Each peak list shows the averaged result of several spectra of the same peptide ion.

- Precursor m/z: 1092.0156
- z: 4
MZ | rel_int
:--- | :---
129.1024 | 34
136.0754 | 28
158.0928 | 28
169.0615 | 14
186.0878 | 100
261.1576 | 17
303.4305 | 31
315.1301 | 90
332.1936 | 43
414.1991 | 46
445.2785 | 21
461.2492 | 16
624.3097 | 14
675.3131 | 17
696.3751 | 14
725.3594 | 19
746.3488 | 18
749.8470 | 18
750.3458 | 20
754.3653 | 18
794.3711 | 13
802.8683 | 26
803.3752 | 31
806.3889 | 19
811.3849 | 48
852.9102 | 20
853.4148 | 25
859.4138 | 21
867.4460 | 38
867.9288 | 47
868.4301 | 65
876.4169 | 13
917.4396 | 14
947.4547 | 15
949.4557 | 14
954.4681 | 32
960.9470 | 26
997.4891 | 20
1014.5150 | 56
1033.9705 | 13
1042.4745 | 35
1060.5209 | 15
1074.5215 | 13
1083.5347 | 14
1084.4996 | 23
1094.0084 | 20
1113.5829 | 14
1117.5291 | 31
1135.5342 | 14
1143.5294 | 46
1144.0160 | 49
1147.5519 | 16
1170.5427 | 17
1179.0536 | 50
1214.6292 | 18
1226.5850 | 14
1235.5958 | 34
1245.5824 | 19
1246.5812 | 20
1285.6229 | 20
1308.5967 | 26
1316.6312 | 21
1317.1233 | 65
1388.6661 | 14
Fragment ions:
* 261.1576 = y2 +NK
* 332.1936 = y3 +A
* 445.2785 = y4 +I
* 696.3751 = y6 +NH
* 867.4460 = y8 +GN
* 1014.5150 = y9 +F
* 1113.5829 = y10 +V
* 1214.6292 = y11 +T
* 852.9102 = y15++
* 917.4396 = y16++ +E
* 960.9470 = y17++ +S
* 1042.4745 = y18++ +Y
* 1143.5294 = y20++ +TT
* 1179.0536 = y21++ +A
* 1235.5958 = y22++ +L
* 1317.1233 = y23++ +Y
* 186.0878 = b2 +NA
* 315.1301 = b3 +E
* 414.1991 = b4 +V
* 129.1024 = y1-H2O
* 997.4891 = y9-NH3
* 1033.9705 = y18-NH3++
* 1084.4996 = y19-NH3++
* 1170.5427 = y21-NH3++
* 1226.5850 = y22-H2O++
* 1308.5967 = y23-NH3++
* 169.0615 = b2-NH3
* 158.0928 = a2
* 136.0754 = immonium Y
* 853.4148 = y15++ 13C
* 1144.0160 = y20++ 13C
Best hit: NAEVWAAGLKYDAN(+0.98)N(+0.98)IYLATTYSETQNM(+15.99)TVFGNNHIANK
Posterior probability: 0.99
Molecular formula: C192H286N50O65S | Monoisotopic mass: 4364.0332 Da | Matched intensity: 59% | Residues the ladder does not order: N1-A2, W5-I16, T25-M28, G32-N33, N34-H35, N38-K39

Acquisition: Organism(s): Escherichia coli. The spectra were recorded with HCD fragmentation.